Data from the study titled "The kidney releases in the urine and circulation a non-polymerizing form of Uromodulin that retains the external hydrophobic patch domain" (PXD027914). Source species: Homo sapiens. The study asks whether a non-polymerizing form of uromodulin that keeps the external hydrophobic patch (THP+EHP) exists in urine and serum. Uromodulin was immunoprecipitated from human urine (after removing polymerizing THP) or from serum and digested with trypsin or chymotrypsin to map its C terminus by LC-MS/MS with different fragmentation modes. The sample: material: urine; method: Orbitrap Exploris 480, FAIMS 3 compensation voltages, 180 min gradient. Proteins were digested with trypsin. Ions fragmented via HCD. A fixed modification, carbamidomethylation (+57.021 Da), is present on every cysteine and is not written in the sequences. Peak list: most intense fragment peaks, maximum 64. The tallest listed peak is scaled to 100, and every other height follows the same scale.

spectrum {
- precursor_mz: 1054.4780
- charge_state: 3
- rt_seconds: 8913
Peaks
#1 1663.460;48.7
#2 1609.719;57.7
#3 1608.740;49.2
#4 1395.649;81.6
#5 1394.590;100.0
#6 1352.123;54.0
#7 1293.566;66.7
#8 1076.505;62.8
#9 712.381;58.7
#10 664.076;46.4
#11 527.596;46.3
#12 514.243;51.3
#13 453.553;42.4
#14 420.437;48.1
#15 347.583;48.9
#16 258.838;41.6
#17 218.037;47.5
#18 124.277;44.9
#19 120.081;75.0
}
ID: LLDGDLTSDPSYFQN(deam)VTGCSNYYNFLR selected as M+1
Estimated confidence: possible
Lower-ranked matches: LLDGDLTSDPSYFQ(deam)NVTGCSNYYNFLR selected as M+1 - unlikely
Precursor neutral mass: 3160.412 Da (M+1 peak)
Assigned peaks, assuming the first:
* 120.081 = F immonium
* 514.243 = b5
* 712.381 = y5
* 1076.505 = y8
* 1293.566 = y10
* 1394.590 = y11
* 1608.740 = y13